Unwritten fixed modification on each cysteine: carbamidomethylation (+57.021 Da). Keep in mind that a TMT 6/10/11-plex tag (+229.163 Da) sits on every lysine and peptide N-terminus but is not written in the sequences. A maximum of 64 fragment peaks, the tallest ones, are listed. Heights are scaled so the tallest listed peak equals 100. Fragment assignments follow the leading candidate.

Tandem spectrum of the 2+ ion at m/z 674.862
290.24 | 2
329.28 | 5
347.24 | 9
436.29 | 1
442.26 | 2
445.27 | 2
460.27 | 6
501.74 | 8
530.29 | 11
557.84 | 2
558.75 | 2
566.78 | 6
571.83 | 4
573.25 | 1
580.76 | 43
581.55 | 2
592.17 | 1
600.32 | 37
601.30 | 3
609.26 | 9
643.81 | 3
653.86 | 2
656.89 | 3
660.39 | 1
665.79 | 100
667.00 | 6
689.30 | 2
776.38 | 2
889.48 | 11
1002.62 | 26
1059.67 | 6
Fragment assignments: y3 at 290.24, y4-H2O at 329.28, y4 at 347.24, y5-H2O at 442.26, y5 at 460.27, parent-H2O²⁺ at 665.79, b5 at 776.38, b6 at 889.48, b7 at 1002.62, b8 at 1059.67
First choice: SNEESLLGTGL (secure)
Modified residues: only the fixed ones
Elemental formula: C54[13C]4H98N13[15N]O22
Matched intensity: 53%
Bonds covered: 4 of 10
Protein match: Tenascin (PAPYR_951, A0ABQ8UT77)
Neutral mass: 1347.709 Da
Residues the ladder does not order: S1-S5, T9-L11

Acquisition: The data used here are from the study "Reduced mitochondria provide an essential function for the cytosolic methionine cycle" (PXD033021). Sample species: Paratrimastix pyriformis. Experimental condition: material: cells; tmt channels: differential centrifugation subcellular fractions (LOPIT). Proteolysis was carried out with trypsin. Instrument: Orbitrap Fusion, CID. Fragments were measured at unit resolution, so match them within 0.5 m/z.